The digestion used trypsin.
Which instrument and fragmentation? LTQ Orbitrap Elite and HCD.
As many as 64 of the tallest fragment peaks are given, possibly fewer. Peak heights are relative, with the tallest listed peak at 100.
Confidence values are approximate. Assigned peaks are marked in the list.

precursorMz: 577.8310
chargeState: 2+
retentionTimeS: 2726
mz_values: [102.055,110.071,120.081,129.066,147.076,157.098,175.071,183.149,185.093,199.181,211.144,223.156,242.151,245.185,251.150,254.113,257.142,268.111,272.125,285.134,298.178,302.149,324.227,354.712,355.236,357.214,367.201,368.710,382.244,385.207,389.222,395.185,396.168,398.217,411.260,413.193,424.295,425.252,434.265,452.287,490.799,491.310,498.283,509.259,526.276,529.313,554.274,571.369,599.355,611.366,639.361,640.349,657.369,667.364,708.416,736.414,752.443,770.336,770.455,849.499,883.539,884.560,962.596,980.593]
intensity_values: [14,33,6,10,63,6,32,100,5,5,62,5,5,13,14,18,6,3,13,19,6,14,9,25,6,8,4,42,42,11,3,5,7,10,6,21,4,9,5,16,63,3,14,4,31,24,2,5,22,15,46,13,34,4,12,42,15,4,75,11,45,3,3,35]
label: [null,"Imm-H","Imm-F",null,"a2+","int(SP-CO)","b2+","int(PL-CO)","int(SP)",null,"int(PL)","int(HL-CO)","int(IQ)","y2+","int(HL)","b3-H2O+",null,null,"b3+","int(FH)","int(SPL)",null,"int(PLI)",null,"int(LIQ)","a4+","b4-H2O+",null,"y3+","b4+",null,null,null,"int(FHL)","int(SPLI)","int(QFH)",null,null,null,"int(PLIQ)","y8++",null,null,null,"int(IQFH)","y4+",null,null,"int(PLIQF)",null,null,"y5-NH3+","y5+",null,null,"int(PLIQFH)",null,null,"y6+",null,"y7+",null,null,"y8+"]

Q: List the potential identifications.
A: SSPLIQFHLL - 99%

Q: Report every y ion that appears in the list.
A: y2, y3, y4, y5, y6, y7 and y8.

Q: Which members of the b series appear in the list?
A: b2, b3 and b4.